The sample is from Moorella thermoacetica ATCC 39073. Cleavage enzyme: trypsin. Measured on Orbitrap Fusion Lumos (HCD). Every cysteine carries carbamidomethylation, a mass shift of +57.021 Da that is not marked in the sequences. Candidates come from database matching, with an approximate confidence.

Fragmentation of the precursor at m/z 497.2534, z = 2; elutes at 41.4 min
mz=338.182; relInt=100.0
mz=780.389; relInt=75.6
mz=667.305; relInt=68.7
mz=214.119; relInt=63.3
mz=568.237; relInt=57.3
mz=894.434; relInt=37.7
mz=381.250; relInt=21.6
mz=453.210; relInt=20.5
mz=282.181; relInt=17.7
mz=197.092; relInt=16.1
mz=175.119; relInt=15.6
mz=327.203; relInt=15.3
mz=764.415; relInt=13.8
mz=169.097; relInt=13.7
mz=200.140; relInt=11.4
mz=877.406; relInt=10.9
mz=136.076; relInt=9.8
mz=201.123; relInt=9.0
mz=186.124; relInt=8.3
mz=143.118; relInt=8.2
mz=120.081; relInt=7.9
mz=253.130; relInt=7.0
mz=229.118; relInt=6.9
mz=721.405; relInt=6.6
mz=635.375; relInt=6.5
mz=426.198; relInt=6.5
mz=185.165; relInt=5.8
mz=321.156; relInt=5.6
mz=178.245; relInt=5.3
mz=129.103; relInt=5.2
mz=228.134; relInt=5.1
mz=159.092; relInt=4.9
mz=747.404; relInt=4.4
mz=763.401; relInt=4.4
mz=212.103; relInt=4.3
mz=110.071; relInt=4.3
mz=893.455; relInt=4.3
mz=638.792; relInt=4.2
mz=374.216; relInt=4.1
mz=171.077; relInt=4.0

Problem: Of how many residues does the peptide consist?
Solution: Its length is 8 residues.

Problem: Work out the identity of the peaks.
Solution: 175.119: y_1, 338.182: y_2, 453.210: y_3, 568.237: y_4, 667.305: y_5, 780.389: y_6, 894.434: y_7, 214.119: b_2, 327.203: b_3, 321.156: y_2-NH3, 877.406: y_7-NH3, 197.092: b_2-NH3, 186.124: a_2, 200.140: int NL-CO, 228.134: int NL, 136.076: imm(Y)

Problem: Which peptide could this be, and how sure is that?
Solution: VNLVDDYR (confidence 99%)

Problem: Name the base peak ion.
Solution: m/z 338.182 is identified as y_2, representing the last 2 residues (YR), charge 1+.

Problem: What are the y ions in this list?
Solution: y1, y2, y3, y4, y5, y6 and y7.

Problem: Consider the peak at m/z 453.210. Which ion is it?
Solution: m/z 453.210 represents y_3, namely the last 3 residues (DYR), charge 1+.